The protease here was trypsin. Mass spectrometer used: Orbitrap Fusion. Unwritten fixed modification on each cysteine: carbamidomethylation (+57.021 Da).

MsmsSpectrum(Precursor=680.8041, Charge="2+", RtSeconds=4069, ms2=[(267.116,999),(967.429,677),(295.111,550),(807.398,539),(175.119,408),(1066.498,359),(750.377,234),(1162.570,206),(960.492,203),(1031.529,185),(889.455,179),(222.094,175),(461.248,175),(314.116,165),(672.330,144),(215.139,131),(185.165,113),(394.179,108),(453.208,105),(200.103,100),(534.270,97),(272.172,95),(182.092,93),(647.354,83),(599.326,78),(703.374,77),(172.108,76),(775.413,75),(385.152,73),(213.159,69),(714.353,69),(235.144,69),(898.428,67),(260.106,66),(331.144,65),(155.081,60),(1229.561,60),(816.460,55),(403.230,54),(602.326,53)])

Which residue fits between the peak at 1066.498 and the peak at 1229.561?
For a gap of 163.063, the match is tyrosine (Y), with residue mass 163.063.

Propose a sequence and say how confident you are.
MYVCGPTVYDR (prob. 0.99)

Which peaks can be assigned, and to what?
155.081 (int(GP)) | 175.119 (y(1)) | 260.106 (int(VC)) | 267.116 (a(2)) | 295.111 (b(2)) | 394.179 (b(3)) | 453.208 (y(3)) | 534.270 (y(4)-H2O) | 750.377 (y(6)) | 807.398 (y(7)) | 967.429 (y(8)) | 1066.498 (y(9)) | 1229.561 (y(10))
Looks chimeric with: QAMAANQLMVER, 2+, precursor 681.34. Ions: 200.103 (b(2)) | 331.144 (b(3)) | 403.230 (y(3)) | 647.354 (y(5)) | 775.413 (y(6)) | 889.455 (y(7)) | 960.492 (y(8)) | 1031.529 (y(9)) | 1162.570 (y(10))